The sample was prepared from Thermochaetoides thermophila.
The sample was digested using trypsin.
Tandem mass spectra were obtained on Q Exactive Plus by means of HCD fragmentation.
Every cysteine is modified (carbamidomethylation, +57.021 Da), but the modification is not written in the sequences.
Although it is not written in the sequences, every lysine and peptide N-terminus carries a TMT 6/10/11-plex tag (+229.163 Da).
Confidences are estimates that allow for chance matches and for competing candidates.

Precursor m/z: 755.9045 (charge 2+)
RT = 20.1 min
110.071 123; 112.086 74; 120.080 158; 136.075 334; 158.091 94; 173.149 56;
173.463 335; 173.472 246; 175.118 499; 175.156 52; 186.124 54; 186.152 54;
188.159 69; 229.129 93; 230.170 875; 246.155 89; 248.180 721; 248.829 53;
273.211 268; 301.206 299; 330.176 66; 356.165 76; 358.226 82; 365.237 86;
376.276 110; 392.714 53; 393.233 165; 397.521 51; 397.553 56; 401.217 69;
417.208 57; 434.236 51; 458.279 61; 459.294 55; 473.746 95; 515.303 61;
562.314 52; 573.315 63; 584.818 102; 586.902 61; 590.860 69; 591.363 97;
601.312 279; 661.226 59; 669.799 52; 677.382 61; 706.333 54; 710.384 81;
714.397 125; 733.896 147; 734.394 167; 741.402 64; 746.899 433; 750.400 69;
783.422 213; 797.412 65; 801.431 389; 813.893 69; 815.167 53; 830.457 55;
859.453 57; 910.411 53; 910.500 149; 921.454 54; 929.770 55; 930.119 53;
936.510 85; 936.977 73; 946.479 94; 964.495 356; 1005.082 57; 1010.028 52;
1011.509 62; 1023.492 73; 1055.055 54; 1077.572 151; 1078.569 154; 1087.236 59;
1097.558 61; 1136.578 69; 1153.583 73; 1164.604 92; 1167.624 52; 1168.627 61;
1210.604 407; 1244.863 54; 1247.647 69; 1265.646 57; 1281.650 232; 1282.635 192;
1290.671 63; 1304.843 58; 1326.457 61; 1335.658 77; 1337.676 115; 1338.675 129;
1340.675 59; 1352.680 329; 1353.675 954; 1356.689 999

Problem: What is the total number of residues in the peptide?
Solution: 13 amino acid residues.

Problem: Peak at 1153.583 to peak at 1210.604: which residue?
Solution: Taking the difference yields 57.021, in agreement with glycine (G), residue mass 57.021.

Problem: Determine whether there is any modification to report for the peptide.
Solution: The answer is no.

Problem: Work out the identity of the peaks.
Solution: 112.086 is immonium R-NH3; 136.075 is immonium Y; 158.091 is y1-NH3; 175.118 is y1; 229.129 is y2-NH3; 230.170 is cleaved tag; 246.155 is y2; 273.211 is a1; 301.206 is b1; 330.176 is y3-NH3; 358.226 is b2; 417.208 is y4-NH3; 434.236 is y4; 573.315 is a5; 601.312 is b5; 710.384 is y6; 714.397 is b6; 746.899 is p-H2O^2; 783.422 is b7-H2O; 797.412 is y7; 801.431 is b7; 910.500 is y8; 946.479 is b8-H2O; 964.495 is b8; 1077.572 is b9; 1078.569 is b9 isotope; 1153.583 is y11; 1164.604 is b10; 1210.604 is y12; 1247.647 is b11-H2O; 1265.646 is b11

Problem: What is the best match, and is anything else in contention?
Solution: {"AGGGELSYLSTAR": "99%"}